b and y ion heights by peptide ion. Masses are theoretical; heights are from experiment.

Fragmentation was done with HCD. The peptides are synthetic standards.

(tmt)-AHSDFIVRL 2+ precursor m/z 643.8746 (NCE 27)
288.203;5 "y_2",
301.207;23 "b_1",
387.271;3 "y_3",
394.200;6 "b_5++",
438.266;8 "b_2",
450.742;11 "b_6++",
493.775;5 "y_8++",
500.277;3 "b_7++",
578.327;45 "b_8++",
640.325;100 "b_4",
647.424;85 "y_5",
762.451;4 "y_6",
849.483;8 "y_7",
900.478;7 "b_6",
986.542;14 "y_8"

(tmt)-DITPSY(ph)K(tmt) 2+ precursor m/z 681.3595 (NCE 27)
345.197;59 "b_1",
376.276;10 "y_1",
402.199;4 "y_4++",
452.723;2 "y_5++",
458.281;90 "b_2",
559.329;100 "b_3",
619.305;3 "y_2",
706.337;4 "y_3",
743.414;3 "b_5",
803.390;72 "y_4",
904.438;39 "y_5",
986.443;2 "b_6",
1017.522;16 "y_6"

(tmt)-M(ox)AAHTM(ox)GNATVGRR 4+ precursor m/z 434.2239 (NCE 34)
175.119;43 "y_1",
244.159;16 "y_4++",
294.682;5 "y_5++",
328.673;35 "b_4++",
330.201;5 "y_6++",
360.186;14 "y_10+++",
377.206;11 "b_1",
379.197;22 "b_5++",
387.222;8 "y_7++",
388.242;19 "y_3",
405.872;19 "y_11+++",
415.733;100 "y_8++",
429.551;3 "y_12+++",
448.243;43 "b_2",
453.230;14 "y_13+++",
487.310;14 "y_4",
489.251;43 "y_9++",
519.280;70 "b_3",
520.592;5 "b_13+++",
538.247;16 "b_8++",
539.775;76 "y_10++",
573.765;11 "b_9++",
588.358;5 "y_5",
608.304;8 "y_11++",
656.339;11 "b_4",
757.386;3 "b_5"

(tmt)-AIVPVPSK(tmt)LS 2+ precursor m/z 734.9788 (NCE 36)
301.207;58 "b_1",
380.742;3 "y_5++",
414.291;100 "b_2",
513.360;89 "b_3",
576.392;4 "y_3",
610.413;4 "b_4",
625.915;12 "b_8++",
663.424;2 "y_4",
682.458;9 "b_9++",
709.481;16 "b_5",
760.477;58 "y_5",
859.545;3 "y_6",
956.598;45 "y_7",
1055.666;9 "y_8",
1168.750;3 "y_9"

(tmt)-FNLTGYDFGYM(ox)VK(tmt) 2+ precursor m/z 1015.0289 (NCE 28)
376.276;65 "y_1",
377.239;29 "b_1",
475.344;26 "y_2",
491.282;45 "b_2",
604.366;41 "b_3",
622.380;9 "y_3",
705.413;36 "b_4",
762.435;19 "b_5",
785.443;4 "y_4",
842.464;11 "y_5",
989.533;26 "y_6",
1040.525;100 "b_7",
1104.560;9 "y_7",
1187.593;19 "b_8",
1244.615;21 "b_9",
1267.623;2 "y_8",
1324.645;15 "y_9",
1407.678;28 "b_10",
1425.692;15 "y_10",
1538.776;4 "y_11",
1554.714;6 "b_11",
1652.819;6 "y_12",
1653.782;7 "b_12"

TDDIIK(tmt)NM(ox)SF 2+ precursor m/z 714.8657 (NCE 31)
166.086;5 "y_1",
217.082;15 "b_2",
253.118;6 "y_2",
332.109;100 "b_3",
400.154;5 "y_3",
445.193;26 "b_4",
458.271;2 "b_6++",
492.773;3 "y_6++",
514.197;5 "y_4",
558.277;5 "b_5",
588.810;7 "b_8++",
632.326;3 "b_9++",
871.455;61 "y_5",
915.535;35 "b_6",
984.539;43 "y_6",
1029.578;16 "b_7",
1097.623;5 "y_7",
1212.650;5 "y_8"

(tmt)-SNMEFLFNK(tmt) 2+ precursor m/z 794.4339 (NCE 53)
317.202;79 "b_1",
376.276;19 "y_1",
431.245;100 "b_2",
490.319;8 "y_2",
562.286;37 "b_3",
637.387;4 "y_3",
691.328;58 "b_4",
750.471;1 "y_4",
838.397;10 "b_5",
951.481;1 "b_6"

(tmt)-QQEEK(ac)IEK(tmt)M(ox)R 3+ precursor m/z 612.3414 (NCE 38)
175.119;48 "y_1",
322.154;2 "y_2",
340.210;11 "y_3++",
358.229;34 "b_1",
404.731;1 "y_4++",
457.743;7 "b_5++",
461.273;2 "y_5++",
486.287;19 "b_2",
546.326;7 "y_6++",
610.847;4 "y_7++",
615.330;27 "b_3",
675.368;2 "y_8++",
679.412;1 "y_3",
739.398;5 "y_9++",
757.435;18 "b_8++",
808.455;100 "y_4",
830.953;6 "b_9++",
914.478;19 "b_5",
1027.562;6 "b_6",
1156.605;9 "b_7"

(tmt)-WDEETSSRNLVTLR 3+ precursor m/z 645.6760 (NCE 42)
175.119;100 "y_1",
288.203;10 "y_2",
389.251;21 "y_3",
416.250;11 "b_1",
436.277;2 "y_7++",
479.793;3 "y_8++",
488.319;19 "y_4",
523.309;3 "y_9++",
531.276;49 "b_2",
573.833;13 "y_10++",
601.403;13 "y_5",
610.791;11 "b_8++",
638.354;6 "y_11++",
660.319;29 "b_3",
667.812;18 "b_9++",
702.876;16 "y_12++",
715.446;17 "y_6",
724.354;14 "b_10++",
760.389;10 "y_13++",
773.889;5 "b_11++",
789.362;20 "b_4",
824.412;3 "b_12++",
880.954;4 "b_13++",
977.441;4 "b_6",
1064.473;2 "b_7"

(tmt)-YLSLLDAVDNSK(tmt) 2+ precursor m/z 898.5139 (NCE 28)
376.276;24 "y_1",
393.234;63 "b_1",
463.308;18 "y_2",
506.318;53 "b_2",
577.351;100 "y_3",
593.350;34 "b_3",
692.378;33 "y_4",
702.401;1 "y_11++",
706.434;37 "b_4",
791.446;18 "y_5",
819.518;35 "b_5",
862.483;76 "y_6",
934.545;67 "b_6",
977.510;30 "y_7",
1005.582;13 "b_7",
1090.594;20 "y_8",
1104.650;11 "b_8",
1203.678;9 "y_9",
1219.677;26 "b_9",
1290.710;16 "y_10",
1333.720;3 "b_10",
1403.794;8 "y_11",
1420.752;2 "b_11"

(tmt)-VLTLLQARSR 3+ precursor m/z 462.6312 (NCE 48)
175.119;50 "y_1",
245.148;2 "y_4++",
262.151;24 "y_2",
309.178;3 "y_5++",
329.239;100 "b_1",
365.720;6 "y_6++",
418.252;2 "y_3",
422.262;4 "y_7++",
442.323;96 "b_2",
472.785;5 "y_8++",
489.289;6 "y_4",
529.327;7 "y_9++",
543.370;89 "b_3",
606.387;1 "b_9++",
617.348;7 "y_5",
656.454;17 "b_4",
730.432;7 "y_6",
769.539;4 "b_5",
843.516;4 "y_7",
944.564;2 "y_8",
1057.648;2 "y_9"

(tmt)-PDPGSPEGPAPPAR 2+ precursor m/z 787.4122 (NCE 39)
175.119;11 "y_1",
343.209;2 "y_3",
440.262;14 "y_4",
442.250;100 "b_2",
596.324;3 "b_4",
608.352;3 "y_6",
665.373;28 "y_7",
683.356;8 "b_5",
891.468;7 "y_9",
909.452;5 "b_7",
966.473;4 "b_8",
978.500;1 "y_10",
1035.522;1 "y_11",
1132.575;61 "y_12",
1134.563;5 "b_10"

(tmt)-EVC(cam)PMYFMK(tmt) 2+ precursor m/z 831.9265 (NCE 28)
359.213;72 "b_1",
376.276;45 "y_1",
458.281;72 "b_2",
507.316;28 "y_2",
523.274;4 "y_6++",
603.290;7 "y_7++",
618.312;100 "b_3",
654.385;39 "y_3",
817.448;25 "y_4",
846.405;24 "b_5",
948.488;8 "y_5",
1009.468;24 "b_6",
1045.541;92 "y_6",
1156.537;17 "b_7",
1205.572;47 "y_7",
1287.577;16 "b_8",
1304.640;28 "y_8"

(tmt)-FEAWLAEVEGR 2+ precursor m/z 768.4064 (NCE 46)
175.119;47 "y_1",
232.140;85 "y_2",
361.183;11 "y_3",
377.239;41 "b_1",
460.251;30 "y_4",
506.281;88 "b_2",
577.318;100 "b_3",
580.291;2 "y_10++",
589.294;7 "y_5",
660.331;15 "y_6",
763.398;77 "b_4",
773.415;11 "y_7",
876.482;31 "b_5",
947.519;15 "b_6",
959.495;7 "y_8",
1030.532;12 "y_9",
1076.561;6 "b_7",
1159.574;5 "y_10",
1361.694;2 "b_10"